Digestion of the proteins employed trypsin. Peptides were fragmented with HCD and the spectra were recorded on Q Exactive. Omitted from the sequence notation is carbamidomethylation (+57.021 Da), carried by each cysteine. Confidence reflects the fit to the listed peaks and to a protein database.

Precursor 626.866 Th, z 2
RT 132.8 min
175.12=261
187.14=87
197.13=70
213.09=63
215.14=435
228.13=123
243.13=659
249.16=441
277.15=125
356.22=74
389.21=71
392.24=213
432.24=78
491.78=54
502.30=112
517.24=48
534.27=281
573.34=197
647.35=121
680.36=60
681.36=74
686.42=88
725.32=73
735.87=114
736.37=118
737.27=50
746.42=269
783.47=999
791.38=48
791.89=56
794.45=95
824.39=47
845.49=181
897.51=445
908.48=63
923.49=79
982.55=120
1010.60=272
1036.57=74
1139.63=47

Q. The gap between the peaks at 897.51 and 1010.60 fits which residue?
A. Observed difference: 113.09. Matching residue: leucine or isoleucine (L/I). Residue mass: 113.08.

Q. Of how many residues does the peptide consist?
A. Residue count: 11.

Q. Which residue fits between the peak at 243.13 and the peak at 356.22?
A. The difference is 113.09, which corresponds to leucine or isoleucine (L/I), residue mass 113.08.

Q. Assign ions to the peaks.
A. 175.12 y1 +R; 389.21 y3 +VD; 502.30 y4 +I; 573.34 y5 +A; 686.42 y6 +L; 783.47 y7 +P; 392.24 y7++; 897.51 y8 +N; 1010.60 y9 +I; 1139.63 y10 +E; 243.13 b2 +LE; 356.22 b3 +I; 215.14 a2; 228.13 int. IN

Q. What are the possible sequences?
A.
  LEINPLAIVDR: 99%

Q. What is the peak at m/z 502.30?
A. What appears at m/z 502.30 is y4, namely the last 4 residues (IVDR), charge 1+.

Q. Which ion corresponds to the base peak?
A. The peak at m/z 783.47 is assigned to y7, which represents the last 7 residues (PLAIVDR), charge 1+.

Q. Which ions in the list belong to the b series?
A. b2 and b3.

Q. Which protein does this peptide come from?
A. Succinyl-CoA ligase beta subunit (sucC1, O67330), residues 189 to 199.